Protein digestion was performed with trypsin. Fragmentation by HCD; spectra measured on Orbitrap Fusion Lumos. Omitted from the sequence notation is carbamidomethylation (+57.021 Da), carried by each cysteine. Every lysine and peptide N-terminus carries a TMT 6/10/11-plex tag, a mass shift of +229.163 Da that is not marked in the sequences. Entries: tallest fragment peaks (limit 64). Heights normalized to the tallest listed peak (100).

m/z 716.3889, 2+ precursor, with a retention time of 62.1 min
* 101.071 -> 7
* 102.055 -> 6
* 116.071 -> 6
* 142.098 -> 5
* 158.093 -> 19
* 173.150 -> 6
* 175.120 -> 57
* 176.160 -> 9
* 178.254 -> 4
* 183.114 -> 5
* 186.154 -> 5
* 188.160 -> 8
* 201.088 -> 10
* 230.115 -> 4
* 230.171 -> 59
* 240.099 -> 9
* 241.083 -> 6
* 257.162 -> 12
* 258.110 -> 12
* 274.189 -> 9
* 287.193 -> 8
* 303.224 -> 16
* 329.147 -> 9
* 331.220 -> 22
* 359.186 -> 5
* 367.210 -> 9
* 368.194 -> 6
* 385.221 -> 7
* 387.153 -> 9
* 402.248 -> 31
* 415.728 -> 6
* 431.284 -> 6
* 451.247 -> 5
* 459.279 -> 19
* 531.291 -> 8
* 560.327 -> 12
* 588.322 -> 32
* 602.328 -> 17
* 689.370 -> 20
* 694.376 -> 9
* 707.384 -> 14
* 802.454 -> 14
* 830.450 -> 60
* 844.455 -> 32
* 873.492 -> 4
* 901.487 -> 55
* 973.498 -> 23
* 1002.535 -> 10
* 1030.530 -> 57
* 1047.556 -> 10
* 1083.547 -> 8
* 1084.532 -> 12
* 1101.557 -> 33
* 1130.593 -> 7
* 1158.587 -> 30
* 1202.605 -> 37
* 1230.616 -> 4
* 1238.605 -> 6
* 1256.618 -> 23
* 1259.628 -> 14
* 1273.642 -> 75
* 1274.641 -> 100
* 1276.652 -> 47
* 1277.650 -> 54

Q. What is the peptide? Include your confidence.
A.
#1 TQEEIAEQVR - firm, 99%

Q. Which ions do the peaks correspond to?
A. 101.071 Q immonium | 102.055 E immonium | 158.093 y1-NH3+ | 175.120 y1+ | 201.088 internal AE | 230.115 internal QE-CO | 230.171 tag ion | 240.099 internal QE-H2O | 257.162 y2-NH3+ | 258.110 internal QE | 274.189 y2+ | 303.224 a1+ | 329.147 internal AEQ | 331.220 b1+ | 385.221 y3-NH3+ | 387.153 internal QEE | 402.248 y3+ | 431.284 a2+ | 459.279 b2+ | 531.291 y4+ | 560.327 a3+ | 588.322 b3+ | 602.328 y5+ | 707.384 p-H2O++ | 802.454 a5+ | 830.450 b5+ | 844.455 y7+ | 873.492 a6+ | 901.487 b6+ | 973.498 y8+ | 1002.535 a7+ | 1030.530 b7+ | 1083.547 y9-H2O+ | 1084.532 y9-NH3+ | 1101.557 y9+ | 1130.593 a8+ | 1158.587 b8+

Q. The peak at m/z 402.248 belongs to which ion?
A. Assignment for m/z 402.248: y3+, i.e. the last 3 residues (QVR), charge 1+.

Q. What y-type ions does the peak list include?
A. y1, y2, y3, y4, y5, y7, y8 and y9.

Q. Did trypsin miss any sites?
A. There are none.

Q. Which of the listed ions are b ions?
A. b1, b2, b3, b5, b6, b7 and b8.